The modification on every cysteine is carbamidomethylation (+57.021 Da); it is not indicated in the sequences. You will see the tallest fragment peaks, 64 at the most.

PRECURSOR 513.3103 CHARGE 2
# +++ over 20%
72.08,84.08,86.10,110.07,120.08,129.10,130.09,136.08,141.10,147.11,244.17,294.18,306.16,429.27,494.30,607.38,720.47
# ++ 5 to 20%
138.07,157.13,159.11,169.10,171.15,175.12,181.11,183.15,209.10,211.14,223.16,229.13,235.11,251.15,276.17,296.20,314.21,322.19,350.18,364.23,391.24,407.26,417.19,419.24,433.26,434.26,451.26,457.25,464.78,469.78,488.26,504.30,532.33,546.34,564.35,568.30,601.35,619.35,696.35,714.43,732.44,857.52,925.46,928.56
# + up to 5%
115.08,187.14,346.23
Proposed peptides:
1) PAHLLSLFK	0.99
PTMs: none
Formula: C50H80N12O11
Calculated mass: 1024.6070 Da
Error: -0.9 ppm
Share of listed intensity explained: 77%
Bond coverage: 8 of 8
Protein's organism: Mus musculus
Peptide ends: one end was not made by the enzyme
Residues the ladder does not order: none
What each peak is:
mz,ion
84.08,imm(K-NH3)
86.10,imm(L/I)
110.07,imm(H)
120.08,imm(F)
129.10,y1-H2O
130.09,y1-NH3
141.10,a2
147.11,y1
169.10,b2
181.11,internal AH-CO
209.10,internal AH
223.16,internal HL-CO
251.15,internal HL
276.17,y2-H2O
294.18,y2
296.20,internal LLS-H2O
306.16,b3
314.21,internal LLS
322.19,internal AHL
364.23,internal HLL
391.24,a4
407.26,y3
419.24,b4
429.27,y7^2
451.26,internal HLLS
464.78,y8^2
494.30,y4
504.30,precursor-H2O^2
532.33,b5
601.35,b6-H2O
607.38,y5
619.35,b6
714.43,b7-H2O
720.47,y6
732.44,b7
857.52,y7
928.56,y8

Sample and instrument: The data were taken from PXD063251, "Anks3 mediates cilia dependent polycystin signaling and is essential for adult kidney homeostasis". Source species: Mus musculus. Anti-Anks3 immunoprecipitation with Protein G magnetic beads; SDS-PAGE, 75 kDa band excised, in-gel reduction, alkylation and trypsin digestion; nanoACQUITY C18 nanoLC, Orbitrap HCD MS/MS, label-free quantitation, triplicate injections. Recorded for this sample: strain: Pkd1 flox/flox; Pax8rtTA; TetOCre; material: primary kidney cell culture; extract: anti-Anks3 immunoprecipitate, 75 kDa gel band. Peptides were produced with trypsin as the protease. Run on Q Exactive Plus.